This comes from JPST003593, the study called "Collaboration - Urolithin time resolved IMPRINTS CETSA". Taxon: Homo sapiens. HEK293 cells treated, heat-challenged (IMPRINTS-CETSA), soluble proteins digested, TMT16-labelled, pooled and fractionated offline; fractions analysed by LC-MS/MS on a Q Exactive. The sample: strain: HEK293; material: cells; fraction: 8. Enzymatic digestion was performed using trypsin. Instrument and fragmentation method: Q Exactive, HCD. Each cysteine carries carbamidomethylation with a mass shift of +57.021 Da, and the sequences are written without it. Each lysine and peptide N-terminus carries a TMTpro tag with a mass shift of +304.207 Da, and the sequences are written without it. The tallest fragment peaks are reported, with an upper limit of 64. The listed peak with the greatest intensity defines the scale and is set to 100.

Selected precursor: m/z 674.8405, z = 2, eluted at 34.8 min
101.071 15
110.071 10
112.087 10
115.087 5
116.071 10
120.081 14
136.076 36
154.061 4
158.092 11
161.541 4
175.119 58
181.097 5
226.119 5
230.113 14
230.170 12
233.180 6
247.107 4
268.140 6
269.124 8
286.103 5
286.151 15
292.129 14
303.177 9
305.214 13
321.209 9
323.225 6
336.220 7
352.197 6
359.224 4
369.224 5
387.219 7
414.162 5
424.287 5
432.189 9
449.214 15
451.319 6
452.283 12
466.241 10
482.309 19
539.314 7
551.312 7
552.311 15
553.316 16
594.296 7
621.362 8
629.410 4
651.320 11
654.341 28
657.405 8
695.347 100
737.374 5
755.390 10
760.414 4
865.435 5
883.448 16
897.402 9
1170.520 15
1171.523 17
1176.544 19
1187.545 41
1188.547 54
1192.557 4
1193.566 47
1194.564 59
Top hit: FSDTQYQR
Estimated confidence: very likely
Competing matches: nothing close
Modifications: only the fixed ones
Mass error: -5.9 ppm
Share of listed intensity explained: 42%
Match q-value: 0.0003
From protein: Serine-protein kinase ATM (ATM, Q13315)
Position in protein: 2393-2400
Protein's organism: Homo sapiens
Order not shown by the fragments: none
Marked peaks:
101.071 15 immonium Q
110.071 10 none
112.087 10 immonium R-NH3
115.087 5 none
116.071 10 none
120.081 14 immonium F
136.076 36 immonium Y
154.061 4 none
158.092 11 y1-NH3
161.541 4 none
175.119 58 y1
181.097 5 none
226.119 5 none
230.113 14 none
230.170 12 none
233.180 6 none
247.107 4 none
268.140 6 none
269.124 8 none
286.103 5 none
286.151 15 y2-NH3
292.129 14 none
303.177 9 y2
305.214 13 tag ion
321.209 9 none
323.225 6 none
336.220 7 none
352.197 6 none
359.224 4 none
369.224 5 none
387.219 7 none
414.162 5 none
424.287 5 a1
432.189 9 none
449.214 15 none
451.319 6 none
452.283 12 b1
466.241 10 y3
482.309 19 none
539.314 7 b2
551.312 7 none
552.311 15 none
553.316 16 none
594.296 7 y4
621.362 8 none
629.410 4 none
651.320 11 none
654.341 28 b3
657.405 8 none
695.347 100 y5
737.374 5 b4-H2O
755.390 10 b4
760.414 4 none
865.435 5 b5-H2O
883.448 16 b5
897.402 9 y7
1170.520 15 none
1171.523 17 none
1176.544 19 none
1187.545 41 none
1188.547 54 none
1192.557 4 none
1193.566 47 none
1194.564 59 none